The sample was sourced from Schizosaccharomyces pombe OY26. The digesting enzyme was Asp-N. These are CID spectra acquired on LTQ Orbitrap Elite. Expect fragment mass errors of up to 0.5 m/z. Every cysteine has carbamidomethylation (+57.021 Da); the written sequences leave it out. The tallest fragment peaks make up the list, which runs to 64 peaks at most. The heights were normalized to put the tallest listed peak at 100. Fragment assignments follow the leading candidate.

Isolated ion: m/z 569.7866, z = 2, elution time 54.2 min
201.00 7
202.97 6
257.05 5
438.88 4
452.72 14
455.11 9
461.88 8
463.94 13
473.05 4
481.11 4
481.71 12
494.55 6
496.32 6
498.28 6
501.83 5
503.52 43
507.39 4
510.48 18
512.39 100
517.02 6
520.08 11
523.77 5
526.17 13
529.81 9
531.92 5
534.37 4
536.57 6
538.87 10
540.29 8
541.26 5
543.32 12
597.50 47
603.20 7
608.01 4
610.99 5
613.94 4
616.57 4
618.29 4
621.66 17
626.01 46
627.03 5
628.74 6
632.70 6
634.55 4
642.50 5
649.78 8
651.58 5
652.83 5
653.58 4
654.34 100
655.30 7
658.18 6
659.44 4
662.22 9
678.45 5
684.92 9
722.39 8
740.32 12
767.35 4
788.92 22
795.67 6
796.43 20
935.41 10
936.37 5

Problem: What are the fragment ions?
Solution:
y2+	257.05
y7++	463.94
b4-NH3+	496.32
y4+	498.28
y8-H2O++	503.52
b8++	510.48
y8++	512.39
y5+	626.01
y5+ isotope	627.03
y6-H2O+	722.39
y6+	740.32

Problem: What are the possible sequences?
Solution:
#1 DPWNKLQHT: 99%

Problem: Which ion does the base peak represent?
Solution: At m/z 512.39 the ion is y8++, which denotes the last 8 residues (PWNKLQHT), charge 2+.

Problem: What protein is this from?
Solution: DNA-directed RNA polymerase II subunit RPB3 (rpb3, P37382), residues 182 to 190.

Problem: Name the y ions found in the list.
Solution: y2, y4, y5, y6, y7 and y8.

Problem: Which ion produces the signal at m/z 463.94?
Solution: m/z 463.94: y7++, the last 7 residues (WNKLQHT), charge 2+.